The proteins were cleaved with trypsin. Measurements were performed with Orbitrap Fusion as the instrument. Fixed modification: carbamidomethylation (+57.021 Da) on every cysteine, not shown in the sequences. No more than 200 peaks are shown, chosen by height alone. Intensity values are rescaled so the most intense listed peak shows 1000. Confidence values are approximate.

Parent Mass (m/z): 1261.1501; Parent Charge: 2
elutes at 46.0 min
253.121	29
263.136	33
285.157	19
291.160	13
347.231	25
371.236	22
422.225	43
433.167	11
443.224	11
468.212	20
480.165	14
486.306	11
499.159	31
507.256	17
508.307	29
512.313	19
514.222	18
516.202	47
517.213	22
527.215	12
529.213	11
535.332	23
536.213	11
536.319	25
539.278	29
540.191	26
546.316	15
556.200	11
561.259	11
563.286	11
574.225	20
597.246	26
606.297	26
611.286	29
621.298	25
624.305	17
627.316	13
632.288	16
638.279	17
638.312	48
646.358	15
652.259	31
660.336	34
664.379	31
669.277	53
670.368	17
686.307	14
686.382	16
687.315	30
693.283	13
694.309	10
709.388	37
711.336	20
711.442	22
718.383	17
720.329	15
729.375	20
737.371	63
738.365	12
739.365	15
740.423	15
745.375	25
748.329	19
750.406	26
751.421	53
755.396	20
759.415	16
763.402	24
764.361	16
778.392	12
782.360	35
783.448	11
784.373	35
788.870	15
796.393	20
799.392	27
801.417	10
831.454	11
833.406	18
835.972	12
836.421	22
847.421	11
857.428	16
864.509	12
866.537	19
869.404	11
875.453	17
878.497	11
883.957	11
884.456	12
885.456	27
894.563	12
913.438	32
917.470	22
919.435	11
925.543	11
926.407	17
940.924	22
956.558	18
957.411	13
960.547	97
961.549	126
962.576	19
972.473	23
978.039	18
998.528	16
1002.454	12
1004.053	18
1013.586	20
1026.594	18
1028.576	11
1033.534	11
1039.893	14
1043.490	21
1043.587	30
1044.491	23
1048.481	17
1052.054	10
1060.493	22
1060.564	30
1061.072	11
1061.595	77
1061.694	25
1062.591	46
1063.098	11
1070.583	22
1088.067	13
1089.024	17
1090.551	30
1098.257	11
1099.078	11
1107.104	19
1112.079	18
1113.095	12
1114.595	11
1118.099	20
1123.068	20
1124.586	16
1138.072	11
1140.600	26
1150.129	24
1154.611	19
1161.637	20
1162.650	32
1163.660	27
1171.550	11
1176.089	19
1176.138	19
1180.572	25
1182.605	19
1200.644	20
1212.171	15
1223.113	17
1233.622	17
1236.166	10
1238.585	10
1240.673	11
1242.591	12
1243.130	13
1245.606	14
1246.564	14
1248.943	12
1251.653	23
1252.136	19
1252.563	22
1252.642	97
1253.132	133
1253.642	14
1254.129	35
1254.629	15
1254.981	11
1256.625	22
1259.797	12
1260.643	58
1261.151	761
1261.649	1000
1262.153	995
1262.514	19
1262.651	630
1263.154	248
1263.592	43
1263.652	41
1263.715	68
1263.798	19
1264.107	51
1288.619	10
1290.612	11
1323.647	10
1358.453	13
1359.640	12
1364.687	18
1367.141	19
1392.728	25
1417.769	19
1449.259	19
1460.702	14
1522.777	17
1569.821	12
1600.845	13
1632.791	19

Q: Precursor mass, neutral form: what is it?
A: 2520.286 Da = 2 × (m/z − 1.00728).

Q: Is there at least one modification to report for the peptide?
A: None to report.

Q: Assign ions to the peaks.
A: 535.33 (y4) | 750.41 (y6 +SQ) | 960.55 (y8 +PI) | 1061.60 (y9 +T) | 1162.65 (y10 +T) | 1060.56 (y19^2+) | 1118.10 (y20^2+ +D) | 516.20 (b5) | 686.31 (b7 +GL) | 799.39 (b8 +I) | 913.44 (b9 +N) | 1060.49 (b10 +F) | 1246.56 (b12 +DA) | 1359.64 (b13 +I) | 1460.70 (b14 +T) | 646.36 (y5-17) | 1043.59 (y9-18) | 1052.05 (y19-17^2+) | 556.20 (b6-17) | 669.28 (b7-17) | 782.36 (b8-17) | 1043.49 (b10-17) | 1252.14 (prec-18^2+) | 1252.64 (prec-17^2+) | 1261.15 (prec^2+) | 285.16 (internal NGL) | 686.38 (internal PISQLF) | 1044.49 (b10-17 13C) | 1061.07 (y19^2+ 13C) | 1062.59 (y9 13C) | 1163.66 (y10 13C) | 1261.65 (prec^2+ 13C) | 1262.15 (prec^2+ 13C2) | 1262.65 (prec^2+ 13C3)

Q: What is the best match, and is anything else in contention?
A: {"ATNDNGLINFDAITTPISQLFQK": "very strong, 99%"}

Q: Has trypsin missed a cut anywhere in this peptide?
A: No missed cleavages.

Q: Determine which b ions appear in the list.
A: b5, b7, b8, b9, b10, b12, b13 and b14.

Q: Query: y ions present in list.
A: y4, y6, y8, y9, y10, y19 and y20.

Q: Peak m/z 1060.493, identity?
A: Peak m/z 1060.493 -> b10: the first 10 residues (ATNDNGLINF), charge 1+.